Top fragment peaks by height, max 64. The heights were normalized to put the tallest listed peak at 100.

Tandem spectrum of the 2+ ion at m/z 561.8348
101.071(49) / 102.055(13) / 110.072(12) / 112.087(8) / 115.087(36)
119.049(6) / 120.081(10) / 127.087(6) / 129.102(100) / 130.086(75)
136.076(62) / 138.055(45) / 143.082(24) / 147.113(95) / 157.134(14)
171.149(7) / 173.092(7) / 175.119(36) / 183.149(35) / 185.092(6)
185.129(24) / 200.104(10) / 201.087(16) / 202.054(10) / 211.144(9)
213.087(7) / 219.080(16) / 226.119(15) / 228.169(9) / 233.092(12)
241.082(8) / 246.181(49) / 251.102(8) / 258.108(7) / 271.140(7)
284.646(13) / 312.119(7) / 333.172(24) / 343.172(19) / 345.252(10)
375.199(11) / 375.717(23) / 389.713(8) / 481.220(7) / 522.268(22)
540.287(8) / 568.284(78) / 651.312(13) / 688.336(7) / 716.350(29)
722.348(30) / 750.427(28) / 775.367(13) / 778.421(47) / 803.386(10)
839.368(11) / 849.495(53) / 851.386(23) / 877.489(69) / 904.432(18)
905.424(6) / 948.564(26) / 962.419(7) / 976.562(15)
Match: ADRPQPIVVK
Match confidence: 0.99
Elemental formula: C50H87N15O14; From protein: Peptidase, S41 family (L490_0031, A0ABR4R8C3); Protein positions: 184-193; Protein's organism: Bordetella bronchiseptica; Neutral mass: 1121.655 Da; Order not fixed by the main ion series: A1-R3, P4-Q5
Assignments: 147.113 y1, 246.181 y2, 345.252 y3, 343.172 b3, 568.284 b5, 284.646 b5^2, 333.172 b6^2, 778.421 b7, 389.713 b7^2, 877.489 b8, 976.562 b9, 129.102 y1-H2O, 130.086 y1-NH3, 228.169 y2-H2O, 540.287 a5, 750.427 a7, 849.495 a8, 948.564 a9, 101.071 imm(Q), 112.087 imm(R-NH3)
Likely co-fragmented peptide: AAQEAEFAER, charge 2, m/z 561.27; its peaks: 143.082 b2, 175.119 y1, 271.140 b3, 375.199 y3, 522.268 y4, 651.312 y5, 722.348 y6, 851.386 y7

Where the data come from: Organism(s): Bordetella bronchiseptica. Experimental condition: material: cells; medium: Stainer-Scholte medium. Protease used: trypsin. Instrument used: Q Exactive.